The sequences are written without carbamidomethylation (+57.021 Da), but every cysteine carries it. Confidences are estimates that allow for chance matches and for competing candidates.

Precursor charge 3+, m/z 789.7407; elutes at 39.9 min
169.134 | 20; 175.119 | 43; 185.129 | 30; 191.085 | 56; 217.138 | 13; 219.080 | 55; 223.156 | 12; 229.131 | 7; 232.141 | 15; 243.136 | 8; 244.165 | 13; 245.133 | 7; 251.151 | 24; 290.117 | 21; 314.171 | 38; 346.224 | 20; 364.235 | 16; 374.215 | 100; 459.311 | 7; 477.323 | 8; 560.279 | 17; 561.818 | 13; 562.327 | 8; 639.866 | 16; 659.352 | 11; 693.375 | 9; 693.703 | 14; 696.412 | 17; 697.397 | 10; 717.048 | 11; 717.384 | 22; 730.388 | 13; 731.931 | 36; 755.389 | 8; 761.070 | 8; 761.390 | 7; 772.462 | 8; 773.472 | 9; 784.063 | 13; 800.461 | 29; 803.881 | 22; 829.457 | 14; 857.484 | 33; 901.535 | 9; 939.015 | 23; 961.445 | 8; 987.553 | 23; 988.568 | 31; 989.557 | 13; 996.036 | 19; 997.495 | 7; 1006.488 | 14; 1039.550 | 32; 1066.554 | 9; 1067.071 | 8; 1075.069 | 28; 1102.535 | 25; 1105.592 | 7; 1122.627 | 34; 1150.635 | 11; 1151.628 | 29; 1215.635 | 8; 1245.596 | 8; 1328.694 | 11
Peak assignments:
m/z 175.12: y1
m/z 374.22: y4
m/z 560.28: y6
m/z 659.35: y7
m/z 730.39: y8
m/z 829.46: y9
m/z 1122.63: y12
m/z 561.82: y12^2+
m/z 639.87: y13^2+
m/z 696.41: y14^2+
m/z 731.93: y15^2+
m/z 800.46: y16^2+
m/z 857.48: y17^2+
m/z 939.02: y18^2+
m/z 996.04: y19^2+
m/z 1039.55: y20^2+
m/z 1075.07: y21^2+
m/z 717.05: y21^3+
m/z 219.08: b2
m/z 290.12: b3
m/z 1245.60: b11
m/z 997.50: b19^2+
m/z 229.13: y2-NH3
m/z 1105.59: y12-NH3
m/z 1066.55: y21-NH3^2+
m/z 191.09: a2
m/z 784.06: precursor-NH3^3+
m/z 185.13: AL internal
m/z 717.38: y21^3+ iso1
Peptide call: SMASNYNHALRPPVVAVADGAAR 99%
Modifications: none | Formula: C101H163N33O31S | Error: +3.8 ppm | Bond coverage: 16 of 22 | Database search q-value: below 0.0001 | Measured neutral mass: 2366.200 Da
Likely co-fragmented peptide: HLIIPDVGMDGQKR (2+), giving b2 251.15, b3 364.24, b4 477.32, y10 1102.54, y12 1328.69

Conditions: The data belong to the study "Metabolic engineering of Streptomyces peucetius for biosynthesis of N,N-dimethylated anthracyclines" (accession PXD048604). The specimen is from Streptomyces peucetius subsp. caesius. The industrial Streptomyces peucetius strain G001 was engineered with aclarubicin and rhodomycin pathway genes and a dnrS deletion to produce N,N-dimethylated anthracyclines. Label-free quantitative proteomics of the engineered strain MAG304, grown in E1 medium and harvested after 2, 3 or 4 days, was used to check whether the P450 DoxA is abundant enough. Protein digestion was performed with trypsin. Precursors were fragmented using HCD; instrument: Q Exactive HF.